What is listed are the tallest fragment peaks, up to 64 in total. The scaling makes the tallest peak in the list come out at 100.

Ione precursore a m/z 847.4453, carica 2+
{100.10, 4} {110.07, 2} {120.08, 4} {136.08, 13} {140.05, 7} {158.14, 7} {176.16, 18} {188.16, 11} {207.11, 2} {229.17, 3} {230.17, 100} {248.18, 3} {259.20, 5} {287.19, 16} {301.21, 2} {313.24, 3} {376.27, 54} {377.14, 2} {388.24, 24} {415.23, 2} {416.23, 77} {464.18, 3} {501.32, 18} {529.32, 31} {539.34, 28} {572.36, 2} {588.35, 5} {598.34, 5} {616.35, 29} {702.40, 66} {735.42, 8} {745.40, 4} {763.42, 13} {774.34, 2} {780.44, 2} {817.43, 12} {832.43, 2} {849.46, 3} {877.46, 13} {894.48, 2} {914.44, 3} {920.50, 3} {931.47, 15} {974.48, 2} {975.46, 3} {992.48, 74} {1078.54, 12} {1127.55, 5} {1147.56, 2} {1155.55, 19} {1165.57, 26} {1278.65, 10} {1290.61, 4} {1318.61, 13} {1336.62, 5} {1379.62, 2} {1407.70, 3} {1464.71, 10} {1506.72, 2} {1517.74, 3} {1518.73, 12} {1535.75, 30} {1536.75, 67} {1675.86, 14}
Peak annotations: y1+ +K(tmt) 376.27, y2+ +Y 539.34, y3+ +Y 702.40, y4+ +D 817.43, y5+ +N 931.47, y6+ +F 1078.54, y7+ +S 1165.57, y8+ +I 1278.65, y9+ +E 1407.70, b1+ +(tmt)-G 287.19, b2+ +E 416.23, b3+ +I 529.32, b4+ +S 616.35, b5+ +F 763.42, b6+ +N 877.46, b7+ +D 992.48, b8+ +Y 1155.55, b9+ +Y 1318.61, y5-NH3+ 914.44, y7-H2O+ 1147.56, b4-H2O+ 598.34, b5-H2O+ 745.40, b7-H2O+ 974.48, b7-NH3+ 975.46, a1+ 259.20, a2+ 388.24, a3+ 501.32, a4+ 588.35, a5+ 735.42, a6+ 849.46, a8+ 1127.55, a9+ 1290.61, int(FND) 377.14, int(SFND) 464.18, immonium F 120.08, immonium Y 136.08, intact tag 230.17
Top candidate: (tmt)-GEISFNDYYK(tmt) [99%]
Mods: a TMT 6/10/11-plex tag on the N-terminus and a TMT 6/10/11-plex tag on K10
Matched intensity: 77%
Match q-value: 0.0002
Residues whose order the peaks leave open: none

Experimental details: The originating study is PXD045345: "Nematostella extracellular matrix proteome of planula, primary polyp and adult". The sample was obtained from Nematostella vectensis. The sample: material: decellularized mesoglea (extracellular matrix). The digestion used trypsin. Analysis was carried out on Q Exactive.